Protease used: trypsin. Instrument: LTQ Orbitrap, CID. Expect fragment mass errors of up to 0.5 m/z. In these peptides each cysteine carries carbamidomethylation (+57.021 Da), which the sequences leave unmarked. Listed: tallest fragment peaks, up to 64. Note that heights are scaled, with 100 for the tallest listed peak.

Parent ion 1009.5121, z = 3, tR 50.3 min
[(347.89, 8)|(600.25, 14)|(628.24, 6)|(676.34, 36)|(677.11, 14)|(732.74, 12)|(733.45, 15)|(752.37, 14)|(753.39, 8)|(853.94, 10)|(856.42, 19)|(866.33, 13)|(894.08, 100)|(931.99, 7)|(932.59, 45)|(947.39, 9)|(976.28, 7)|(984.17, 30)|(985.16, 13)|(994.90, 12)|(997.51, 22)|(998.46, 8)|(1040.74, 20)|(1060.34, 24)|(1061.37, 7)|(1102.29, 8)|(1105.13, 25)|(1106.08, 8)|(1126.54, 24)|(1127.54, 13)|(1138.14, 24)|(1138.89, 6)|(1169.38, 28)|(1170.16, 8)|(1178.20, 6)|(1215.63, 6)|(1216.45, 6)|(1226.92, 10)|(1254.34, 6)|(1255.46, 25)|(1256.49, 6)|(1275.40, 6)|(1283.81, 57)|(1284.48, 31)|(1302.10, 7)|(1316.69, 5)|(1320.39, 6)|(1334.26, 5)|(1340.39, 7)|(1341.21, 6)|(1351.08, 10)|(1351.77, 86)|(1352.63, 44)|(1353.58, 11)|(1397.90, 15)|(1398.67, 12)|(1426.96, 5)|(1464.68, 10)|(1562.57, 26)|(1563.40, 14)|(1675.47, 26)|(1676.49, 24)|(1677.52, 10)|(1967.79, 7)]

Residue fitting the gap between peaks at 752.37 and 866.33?
The interval measures 113.96 and matches asparagine (N), residue mass 114.04.

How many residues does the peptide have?
26 residues long.

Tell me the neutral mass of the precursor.
Subtract 1.00728 from the m/z and multiply the result by 3: 3025.514 Da.

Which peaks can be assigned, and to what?
b3 (347.89); y11^2 (676.34); y12^2 (732.74); y6 (752.37); y6 isotope (753.39); y14^2 (853.94); y22^3 (856.42); y7 (866.33); y23^3 (894.08); y24^3 (932.59); b9 (947.39); y16^2 (984.17); y8 (997.51); y8 isotope (998.46); y17^2 (1040.74); b10 (1060.34); b10 isotope (1061.37); y18^2 (1105.13); y9 (1126.54); y9 isotope (1127.54); b20^2 (1138.14); y19^2 (1169.38); y20^2 (1226.92); y10 (1254.34); y21^2 (1255.46); y22^2 (1283.81); b23^2 (1316.69); b12 (1320.39); y23^2 (1340.39); y11 (1351.77); y11 isotope (1352.63); y24^2 (1397.90); b25^2 (1426.96); y12 (1464.68); b14 (1562.57); b14 isotope (1563.40)

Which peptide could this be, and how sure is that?
  TMDIGGDKELPYLELPKEMNPFLGYR | very strong

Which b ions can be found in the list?
b3, b9, b10, b12, b14, b20, b23 and b25.

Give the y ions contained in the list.
y6, y7, y8, y9, y10, y11, y12, y14, y16, y17, y18, y19, y20, y21, y22, y23 and y24.

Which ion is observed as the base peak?
m/z 894.08 is assigned as y23^3, that is, the last 23 residues (IGGDKELPYLELPKEMNPFLGYR), charge 3+.

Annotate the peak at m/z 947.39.
The ion b9 accounts for m/z 947.39: the first 9 residues (TMDIGGDKE), charge 1+.